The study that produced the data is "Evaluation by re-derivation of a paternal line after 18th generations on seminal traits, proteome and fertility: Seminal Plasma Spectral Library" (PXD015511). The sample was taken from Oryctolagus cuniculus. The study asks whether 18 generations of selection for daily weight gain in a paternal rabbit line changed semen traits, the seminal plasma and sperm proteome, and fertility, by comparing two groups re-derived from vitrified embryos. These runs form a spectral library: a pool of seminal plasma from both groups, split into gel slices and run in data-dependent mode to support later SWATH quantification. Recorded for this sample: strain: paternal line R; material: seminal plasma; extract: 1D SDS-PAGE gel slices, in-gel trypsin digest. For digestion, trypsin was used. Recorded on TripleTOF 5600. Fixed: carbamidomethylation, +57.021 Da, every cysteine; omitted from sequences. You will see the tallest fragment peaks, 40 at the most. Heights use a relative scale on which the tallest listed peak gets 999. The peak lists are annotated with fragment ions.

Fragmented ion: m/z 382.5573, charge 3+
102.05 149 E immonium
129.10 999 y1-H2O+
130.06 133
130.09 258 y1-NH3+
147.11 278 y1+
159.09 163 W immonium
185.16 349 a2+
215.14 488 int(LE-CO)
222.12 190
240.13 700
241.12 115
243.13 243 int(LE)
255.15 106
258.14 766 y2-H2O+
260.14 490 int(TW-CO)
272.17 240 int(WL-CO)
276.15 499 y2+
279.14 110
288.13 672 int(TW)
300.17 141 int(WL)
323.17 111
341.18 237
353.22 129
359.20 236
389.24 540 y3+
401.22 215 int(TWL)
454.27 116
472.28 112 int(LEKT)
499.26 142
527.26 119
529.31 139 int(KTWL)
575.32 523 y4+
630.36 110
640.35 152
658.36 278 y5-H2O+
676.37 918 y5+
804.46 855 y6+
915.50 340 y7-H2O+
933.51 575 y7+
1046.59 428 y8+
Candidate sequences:
  VLEKTWLEK (99%)
PTMs: none
Theoretical neutral mass: 1144.6492 Da
Mass error: +0.7 ppm
Share of listed intensity explained: 80%
Species: Oryctolagus cuniculus
Precursor neutral mass: 1144.650 Da